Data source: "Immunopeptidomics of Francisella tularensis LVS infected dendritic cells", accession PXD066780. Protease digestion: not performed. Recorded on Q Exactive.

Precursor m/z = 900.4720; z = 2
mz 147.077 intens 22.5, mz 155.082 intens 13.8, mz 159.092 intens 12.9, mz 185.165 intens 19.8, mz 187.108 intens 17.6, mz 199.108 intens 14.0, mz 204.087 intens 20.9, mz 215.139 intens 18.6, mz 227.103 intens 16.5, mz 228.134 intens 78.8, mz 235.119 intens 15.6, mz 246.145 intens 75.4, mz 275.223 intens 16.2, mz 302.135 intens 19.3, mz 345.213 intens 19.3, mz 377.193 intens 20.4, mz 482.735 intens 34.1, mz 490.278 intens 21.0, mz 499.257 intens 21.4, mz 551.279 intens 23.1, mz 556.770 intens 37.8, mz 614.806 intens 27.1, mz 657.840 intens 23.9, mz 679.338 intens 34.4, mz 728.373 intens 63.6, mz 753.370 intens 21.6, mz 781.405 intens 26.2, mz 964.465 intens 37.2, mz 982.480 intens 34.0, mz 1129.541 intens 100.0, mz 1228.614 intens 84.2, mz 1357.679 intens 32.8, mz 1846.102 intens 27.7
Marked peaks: 228.134 is y2-H2O; 235.119 is PH internal; 246.145 is y2; 345.213 is y3; 377.193 is b4; 482.735 is b9-H2O²⁺; 490.278 is b5; 614.806 is b11²⁺; 728.373 is b13²⁺; 753.370 is PHIYQN internal; 781.405 is b7; 964.465 is b9-H2O; 982.480 is b9; 1129.541 is b10; 1228.614 is b11
Sequence: AAPHIYQNSFVQVVLN, good
Calculated monoisotopic mass: 1798.9366 Da
Share of listed intensity explained: 63%
Bonds covered: 8 of 15
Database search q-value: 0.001
From protein: Platelet glycoprotein 4 (Cd36, Q08857)
Location: 144-159
Residues the ladder does not order: A1-H4, Y6-Q7, N8-S9, Q12-V13, L15-N16